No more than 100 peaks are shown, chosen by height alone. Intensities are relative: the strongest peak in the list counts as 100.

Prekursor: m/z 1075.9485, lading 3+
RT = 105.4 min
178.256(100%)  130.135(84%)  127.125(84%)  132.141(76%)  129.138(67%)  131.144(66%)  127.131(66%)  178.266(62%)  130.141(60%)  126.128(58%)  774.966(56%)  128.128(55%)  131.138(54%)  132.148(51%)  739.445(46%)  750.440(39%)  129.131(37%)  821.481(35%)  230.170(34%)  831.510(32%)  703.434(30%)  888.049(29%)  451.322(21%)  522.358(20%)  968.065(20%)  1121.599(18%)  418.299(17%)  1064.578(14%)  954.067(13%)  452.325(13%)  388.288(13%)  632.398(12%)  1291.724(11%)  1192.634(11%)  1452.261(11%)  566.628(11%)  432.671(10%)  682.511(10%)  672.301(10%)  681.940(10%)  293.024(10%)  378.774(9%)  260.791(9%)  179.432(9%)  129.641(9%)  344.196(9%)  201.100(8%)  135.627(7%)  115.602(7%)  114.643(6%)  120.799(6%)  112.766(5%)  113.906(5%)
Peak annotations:
y1 +K[TMTpro]	451.322
y2 +A	522.358
y5 +GGN	750.440
y6 +A	821.481
y8 +GW	1064.578
y9 +G	1121.599
y10 +A	1192.634
y11 +V	1291.724
b1 +[TMTpro]-L	418.299
b4 +LGD	703.434
b6^2 +QK[TMTpro]	632.398
b7^2 +V	681.940
b8^2 +D	739.445
b9^2 +A	774.966
b10^2 +I	831.510
b11^2 +L	888.049
b12^2 +C[Carbamidomethyl]	968.065
reporter	126.128
reporter	127.125
reporter	127.131
reporter	128.128
reporter	129.131
reporter	129.138
reporter	130.135
reporter	130.141
reporter	131.138
reporter	131.144
reporter	132.141
reporter	132.148
y1 13C	452.325
Plausible peptides:
1) [TMTpro]-LLGDQK[TMTpro]VDAILC[Carbamidomethyl]VAGGWAGGNAK[TMTpro] (prob. 0.99)
PTMs: a TMTpro tag on the N-terminus, a TMTpro tag on K6, carbamidomethylation on C12 and a TMTpro tag on K23; Elemental formula: C125[13C]21H240N32[15N]6O40S; Bonds covered: 16 of 22; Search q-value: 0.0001; Protein match: Dihydropteridine reductase (Qdpr, Q8BVI4); Residues: 71-93; Protein's organism: Mus musculus; Precursor neutral mass: 3224.824 Da

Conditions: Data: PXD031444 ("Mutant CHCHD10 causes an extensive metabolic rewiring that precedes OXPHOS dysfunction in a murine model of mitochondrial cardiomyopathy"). This sample is of Mus musculus origin. Recorded for this sample: material: heart. Protein cleavage by trypsin. The spectra come from Orbitrap Fusion Lumos, and fragmentation was by HCD.